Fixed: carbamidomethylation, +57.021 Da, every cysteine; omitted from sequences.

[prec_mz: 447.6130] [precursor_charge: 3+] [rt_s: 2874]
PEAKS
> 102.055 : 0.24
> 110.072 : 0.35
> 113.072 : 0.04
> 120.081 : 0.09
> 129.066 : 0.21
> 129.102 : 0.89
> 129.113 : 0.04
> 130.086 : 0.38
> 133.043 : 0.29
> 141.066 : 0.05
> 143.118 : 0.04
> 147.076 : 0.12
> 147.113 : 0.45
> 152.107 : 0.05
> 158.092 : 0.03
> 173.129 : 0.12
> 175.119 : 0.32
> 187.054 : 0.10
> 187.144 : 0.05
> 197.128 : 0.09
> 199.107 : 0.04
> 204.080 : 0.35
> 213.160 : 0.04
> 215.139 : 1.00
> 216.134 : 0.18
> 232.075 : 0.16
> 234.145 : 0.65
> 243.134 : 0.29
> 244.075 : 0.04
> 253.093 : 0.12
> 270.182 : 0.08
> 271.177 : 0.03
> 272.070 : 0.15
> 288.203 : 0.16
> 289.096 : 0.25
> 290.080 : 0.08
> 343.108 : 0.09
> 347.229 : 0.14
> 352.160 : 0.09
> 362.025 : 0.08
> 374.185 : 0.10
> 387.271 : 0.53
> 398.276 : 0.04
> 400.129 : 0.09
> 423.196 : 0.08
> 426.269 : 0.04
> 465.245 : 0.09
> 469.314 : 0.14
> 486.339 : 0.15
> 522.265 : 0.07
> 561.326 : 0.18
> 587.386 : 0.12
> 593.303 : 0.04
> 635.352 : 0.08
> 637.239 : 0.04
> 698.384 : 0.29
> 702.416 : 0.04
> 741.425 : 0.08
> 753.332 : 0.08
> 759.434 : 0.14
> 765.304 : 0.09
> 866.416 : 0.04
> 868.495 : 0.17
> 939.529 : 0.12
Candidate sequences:
#1 AKGVLIGDTVVLR, probability 99%
Formula: C60H109N17O17; Precursor mass error: -1.2 ppm
Assignments: [(175.119, "y1+"), (288.203, "y2+"), (387.271, "y3+"), (486.339, "y4+"), (587.386, "y5+"), (702.416, "y6+"), (759.434, "y7+"), (469.314, "b5+"), (158.092, "y1-NH3+"), (271.177, "y2-NH3+"), (741.425, "y7-H2O+"), (129.113, "immonium R")]

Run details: Sample origin: Microbacterium sp. Sample conditions: strain: HG3. enzyme=trypsin. Data were collected on Q Exactive HF.